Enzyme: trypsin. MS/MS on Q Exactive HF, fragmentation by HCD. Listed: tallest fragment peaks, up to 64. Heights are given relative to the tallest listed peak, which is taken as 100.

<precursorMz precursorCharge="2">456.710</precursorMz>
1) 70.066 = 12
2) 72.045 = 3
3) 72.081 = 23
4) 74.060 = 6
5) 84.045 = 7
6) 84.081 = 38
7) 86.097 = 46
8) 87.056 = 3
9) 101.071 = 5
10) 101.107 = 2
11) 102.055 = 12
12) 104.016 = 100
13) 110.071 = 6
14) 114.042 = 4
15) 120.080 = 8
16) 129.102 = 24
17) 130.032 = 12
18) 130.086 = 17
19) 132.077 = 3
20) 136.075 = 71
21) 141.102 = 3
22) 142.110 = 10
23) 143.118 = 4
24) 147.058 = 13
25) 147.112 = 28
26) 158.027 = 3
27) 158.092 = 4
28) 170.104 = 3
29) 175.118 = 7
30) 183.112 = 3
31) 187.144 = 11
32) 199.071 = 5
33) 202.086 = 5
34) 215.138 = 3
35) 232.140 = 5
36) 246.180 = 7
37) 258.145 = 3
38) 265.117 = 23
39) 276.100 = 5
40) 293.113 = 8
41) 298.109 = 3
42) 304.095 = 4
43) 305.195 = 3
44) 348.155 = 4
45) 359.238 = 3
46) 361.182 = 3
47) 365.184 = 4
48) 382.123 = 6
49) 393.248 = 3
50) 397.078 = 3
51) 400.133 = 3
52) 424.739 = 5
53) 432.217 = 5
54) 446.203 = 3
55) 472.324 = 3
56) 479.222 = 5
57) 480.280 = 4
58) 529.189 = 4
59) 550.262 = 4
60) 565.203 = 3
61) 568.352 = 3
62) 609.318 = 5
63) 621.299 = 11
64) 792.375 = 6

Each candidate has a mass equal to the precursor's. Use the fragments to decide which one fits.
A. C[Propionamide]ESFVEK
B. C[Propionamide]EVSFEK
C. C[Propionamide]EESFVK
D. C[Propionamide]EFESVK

Answer: C
Matched b and y fragment ions: 3 for A, 3 for B, 6 for C and 4 for D.

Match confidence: high, 99%
Identified fragments: 147.112 -> y1; 246.180 -> y2; 393.248 -> y3; 480.280 -> y4; 609.318 -> y5; 304.095 -> b2; 129.102 -> y1-H2O; 130.086 -> y1-NH3; 147.058 -> a1; 276.100 -> a2; 72.081 -> imm. V; 84.045 -> imm. E-H2O; 84.081 -> imm. K-NH3; 101.107 -> imm. K; 102.055 -> imm. E; 120.080 -> imm. F